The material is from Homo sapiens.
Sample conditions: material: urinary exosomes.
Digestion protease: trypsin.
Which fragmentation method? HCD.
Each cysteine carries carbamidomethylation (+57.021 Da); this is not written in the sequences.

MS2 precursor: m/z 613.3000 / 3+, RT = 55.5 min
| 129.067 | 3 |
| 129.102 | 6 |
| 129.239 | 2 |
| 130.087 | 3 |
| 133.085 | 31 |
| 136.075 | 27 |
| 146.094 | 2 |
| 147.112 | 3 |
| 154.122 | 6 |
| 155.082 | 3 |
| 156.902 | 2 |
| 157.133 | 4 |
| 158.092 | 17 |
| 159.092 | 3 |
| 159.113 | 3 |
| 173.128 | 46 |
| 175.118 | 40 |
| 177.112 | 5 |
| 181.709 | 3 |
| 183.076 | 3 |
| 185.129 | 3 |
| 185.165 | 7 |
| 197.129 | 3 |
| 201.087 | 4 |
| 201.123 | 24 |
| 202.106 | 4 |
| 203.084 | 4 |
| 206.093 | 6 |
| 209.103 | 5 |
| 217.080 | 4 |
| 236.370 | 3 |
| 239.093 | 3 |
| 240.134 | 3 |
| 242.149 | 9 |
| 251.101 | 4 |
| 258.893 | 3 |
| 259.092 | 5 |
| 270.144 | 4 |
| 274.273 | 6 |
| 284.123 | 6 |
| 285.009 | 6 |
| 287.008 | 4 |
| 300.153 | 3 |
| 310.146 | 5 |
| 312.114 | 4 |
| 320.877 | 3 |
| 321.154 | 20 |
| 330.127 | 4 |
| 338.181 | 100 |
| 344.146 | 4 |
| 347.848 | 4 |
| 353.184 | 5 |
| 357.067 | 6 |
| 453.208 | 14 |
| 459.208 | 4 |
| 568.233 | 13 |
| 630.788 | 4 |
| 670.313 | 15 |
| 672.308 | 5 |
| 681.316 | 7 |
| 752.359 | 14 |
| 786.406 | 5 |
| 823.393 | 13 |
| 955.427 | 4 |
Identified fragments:
m/z 175.118: y(1) +R
m/z 338.181: y(2) +Y
m/z 453.208: y(3) +D
m/z 568.233: y(4) +D
m/z 681.316: y(5) +L
m/z 752.359: y(6) +A
m/z 823.393: y(7) +A
m/z 201.123: b(2) +SL
m/z 459.208: b(4) +EE
m/z 158.092: y(1)-17
m/z 321.154: y(2)-17
m/z 173.128: a(2)
m/z 129.067: int GA
m/z 157.133: int AL-28
m/z 183.076: int EA-18
m/z 185.129: int AL
m/z 201.087: int EA
m/z 203.084: int MA
m/z 242.149: int ALG
m/z 259.092: int EE
m/z 300.153: int ALD
m/z 330.127: int EEA
m/z 344.146: int LDD
m/z 136.075: imm(Y)
Best match: SLEEALGALMAALDDYR
Confidence: 90%
Not ruled out: none close
Modifications: none
Elemental formula: C79H128N20O28S
Calculated monoisotopic mass: 1836.8928 Da
Explained intensity: 66%
Protein's organism: Homo sapiens